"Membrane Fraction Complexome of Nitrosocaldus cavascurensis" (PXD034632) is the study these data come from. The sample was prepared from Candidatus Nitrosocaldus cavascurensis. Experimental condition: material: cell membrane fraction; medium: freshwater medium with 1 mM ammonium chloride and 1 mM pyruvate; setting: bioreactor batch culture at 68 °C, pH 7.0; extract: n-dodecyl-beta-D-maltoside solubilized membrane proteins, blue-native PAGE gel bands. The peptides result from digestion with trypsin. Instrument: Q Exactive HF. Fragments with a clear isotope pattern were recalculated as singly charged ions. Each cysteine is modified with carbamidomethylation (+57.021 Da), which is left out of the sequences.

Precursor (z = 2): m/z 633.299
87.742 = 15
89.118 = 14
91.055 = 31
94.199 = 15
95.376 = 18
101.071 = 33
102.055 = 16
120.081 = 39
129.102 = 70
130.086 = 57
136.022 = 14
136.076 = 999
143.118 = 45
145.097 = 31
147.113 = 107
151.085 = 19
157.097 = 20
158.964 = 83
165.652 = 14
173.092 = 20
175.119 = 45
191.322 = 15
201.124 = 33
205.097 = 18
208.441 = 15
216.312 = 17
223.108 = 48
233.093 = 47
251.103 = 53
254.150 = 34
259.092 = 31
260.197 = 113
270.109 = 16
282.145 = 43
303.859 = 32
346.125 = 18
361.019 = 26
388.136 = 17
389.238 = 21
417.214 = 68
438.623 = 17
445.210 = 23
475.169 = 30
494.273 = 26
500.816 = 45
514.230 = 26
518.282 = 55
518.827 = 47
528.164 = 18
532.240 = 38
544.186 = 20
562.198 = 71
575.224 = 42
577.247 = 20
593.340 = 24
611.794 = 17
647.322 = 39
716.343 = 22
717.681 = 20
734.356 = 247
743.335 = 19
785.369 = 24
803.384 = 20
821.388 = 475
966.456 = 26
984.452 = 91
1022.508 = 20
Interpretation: (-17.03)-QGLYSSEEEIK [99%]
Elemental formula: C55H84N12O22
Theoretical neutral mass: 1264.5823 Da
Explained intensity: 73%
Bonds covered: 8 of 10
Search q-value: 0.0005
Species: Candidatus Nitrosocaldus
Neutral mass: 1264.583 Da
Stretches of unproven order: Q1-L3
Annotation: y1+ at 147.113; y2+ at 260.197; y3+ at 389.238; y4+ at 518.282; y5+ at 647.322; y6+ at 734.356; y7+ at 821.388; y8+ at 984.452; b3+ at 282.145; b4+ at 445.210; b5+ at 532.240; y1-H2O+ at 129.102; y1-NH3+ at 130.086; y6-H2O+ at 716.343; y7-H2O+ at 803.384; b5-H2O+ at 514.230; a3+ at 254.150; a4+ at 417.214; YS-CO internal at 223.108; YS-H2O internal at 233.093; YS internal at 251.103; EE internal at 259.092; SEE internal at 346.125; EEE internal at 388.136; SEEE internal at 475.169; Imm-Q at 101.071; Imm-E at 102.055; Imm-Y at 136.076